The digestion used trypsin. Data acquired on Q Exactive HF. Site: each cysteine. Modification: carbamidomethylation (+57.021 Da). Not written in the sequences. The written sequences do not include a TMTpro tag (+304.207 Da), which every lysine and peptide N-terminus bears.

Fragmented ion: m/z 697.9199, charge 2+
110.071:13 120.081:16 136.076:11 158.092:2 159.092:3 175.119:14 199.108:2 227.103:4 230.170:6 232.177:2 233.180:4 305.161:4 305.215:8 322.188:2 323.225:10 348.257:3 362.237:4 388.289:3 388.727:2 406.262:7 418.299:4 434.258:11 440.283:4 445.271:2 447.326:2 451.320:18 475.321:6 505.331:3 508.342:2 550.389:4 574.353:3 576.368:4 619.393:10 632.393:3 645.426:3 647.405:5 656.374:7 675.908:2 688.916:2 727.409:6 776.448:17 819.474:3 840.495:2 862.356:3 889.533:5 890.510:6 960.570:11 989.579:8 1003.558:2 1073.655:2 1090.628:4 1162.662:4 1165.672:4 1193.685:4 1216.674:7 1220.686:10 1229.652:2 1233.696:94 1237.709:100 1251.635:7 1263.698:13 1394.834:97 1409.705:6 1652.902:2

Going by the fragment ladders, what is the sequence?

The precursor at m/z 697.9199, charge 2+, has a neutral mass of 1393.825 Da.

y fragments, read from the C-terminus, starting with one water and one proton (19.018):
y1 175.119: +156.101 = R
y2 322.188: +147.069 = F
y 619.393: +297.205 = a stretch that the mass alone does not identify
y 819.474: +200.081 = possibly A + E (order not shown)
y 890.510: +71.036 = A
y 989.579: +99.069 = V
Taking the last y ion from MH+ leaves 405.25 = T with the terminal +304.21

b ladder, read from the N-terminal end, beginning with a proton (1.007):
b1 406.262: +405.255 = T with the terminal +304.21
b2 505.331: +99.069 = V
b3 576.368: +71.037 = A
b4 647.405: +71.037 = A
b5 776.448: +129.043 = E
b6 889.533: +113.085 = L/I
b7 960.570: +71.037 = A
b8 1073.655: +113.085 = L/I
(MH+ - H2O) less the final b ion: 303.17 = possibly F + R (order not shown)

Spectrum assigned to TVAAELAIFR (calc. 1393.825 Da). The masses do not tell L from I, so that choice is not read from the ladders.

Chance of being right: 99%
Fragment assignments: 1394.834 is precursor | 776.448 is b5 | 120.081 is imm(F) | 175.119 is y1 | 960.570 is b7 | 619.393 is y5 | 305.215 is tag ion | 989.579 is y9 | 406.262 is b1 | 890.510 is y8 | 889.533 is b6 | 647.405 is b4 | 576.368 is b3 | 305.161 is y2-NH3 | 505.331 is b2 | 819.474 is y7 | 158.092 is y1-NH3 | 1073.655 is b8 | 688.916 is precursor-H2O^2 | 322.188 is y2